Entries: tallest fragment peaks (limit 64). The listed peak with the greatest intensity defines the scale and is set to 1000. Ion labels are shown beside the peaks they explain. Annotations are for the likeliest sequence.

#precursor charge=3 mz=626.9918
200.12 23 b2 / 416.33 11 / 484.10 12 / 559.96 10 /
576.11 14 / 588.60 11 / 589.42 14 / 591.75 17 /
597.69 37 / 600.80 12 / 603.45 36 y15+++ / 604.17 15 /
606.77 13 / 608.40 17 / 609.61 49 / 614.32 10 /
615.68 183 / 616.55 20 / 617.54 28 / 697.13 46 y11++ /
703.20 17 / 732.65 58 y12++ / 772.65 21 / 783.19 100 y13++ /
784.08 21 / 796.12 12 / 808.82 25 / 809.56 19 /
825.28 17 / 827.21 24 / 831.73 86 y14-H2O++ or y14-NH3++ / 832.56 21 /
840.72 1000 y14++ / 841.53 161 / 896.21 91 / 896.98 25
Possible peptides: {"AQDTAELFFEDVRLPK": 0.90}
Modifications: none
Elemental formula: C85H131N21O27
Calculated mass: 1877.9523 Da
Error: +0.7 ppm
Backbone bonds with an ion: 5 of 15
Neutral mass: 1877.954 Da
Residues the ladder does not order: E6-K16

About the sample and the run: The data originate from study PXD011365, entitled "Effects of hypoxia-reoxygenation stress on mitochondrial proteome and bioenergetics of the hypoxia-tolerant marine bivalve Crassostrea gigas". Material from Magallana gigas was analysed. The sample: material: gill mitochondria; extract: phosphoprotein-enriched mitochondrial proteins. Protein cleavage by trypsin. Fragment m/z values are accurate only to about 0.5.